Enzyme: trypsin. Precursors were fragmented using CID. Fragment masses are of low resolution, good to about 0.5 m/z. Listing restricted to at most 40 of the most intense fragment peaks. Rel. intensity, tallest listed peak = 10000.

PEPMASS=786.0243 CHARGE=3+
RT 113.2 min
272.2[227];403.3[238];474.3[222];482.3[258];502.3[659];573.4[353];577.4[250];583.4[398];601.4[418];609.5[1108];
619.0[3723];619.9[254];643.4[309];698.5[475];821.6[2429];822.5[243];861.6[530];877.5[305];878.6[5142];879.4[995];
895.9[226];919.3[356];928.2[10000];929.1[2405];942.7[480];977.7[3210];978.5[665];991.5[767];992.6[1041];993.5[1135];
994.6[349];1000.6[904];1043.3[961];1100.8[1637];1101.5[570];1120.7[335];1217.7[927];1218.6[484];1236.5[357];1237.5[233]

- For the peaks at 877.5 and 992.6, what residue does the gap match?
  Observed difference: 115.1. Matching residue: aspartate (D). Residue mass: 115.0.

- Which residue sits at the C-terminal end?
  R = arginine.

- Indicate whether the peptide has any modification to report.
  Yes. What should be reported: oxidation on M12.

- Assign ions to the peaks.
  877.5 (y7) | 992.6 (y8 +D) | 1236.5 (y10 +PM(ox)) | 619.0 (y10++) | 821.6 (y13++ +YEL) | 878.6 (y14++ +N) | 928.2 (y15++ +V) | 977.7 (y16++ +V) | 1043.3 (y17++ +M) | 1100.8 (y18++ +D) | 272.2 (b3 +GVD) | 403.3 (b4 +M) | 502.3 (b5 +V) | 601.4 (b6 +V) | 1120.7 (b10) | 1217.7 (b11 +P) | 609.5 (b11++) | 643.4 (y5-H2O) | 583.4 (b6-H2O) | 698.5 (b7-NH3) | 474.3 (a5) | 573.4 (a6) | 1237.5 (y10 iso1)

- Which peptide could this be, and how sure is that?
  GVDMVVNYELPM(ox)DSESYVHR 99%

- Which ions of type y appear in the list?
  y7, y8, y10, y13, y14, y15, y16, y17 and y18.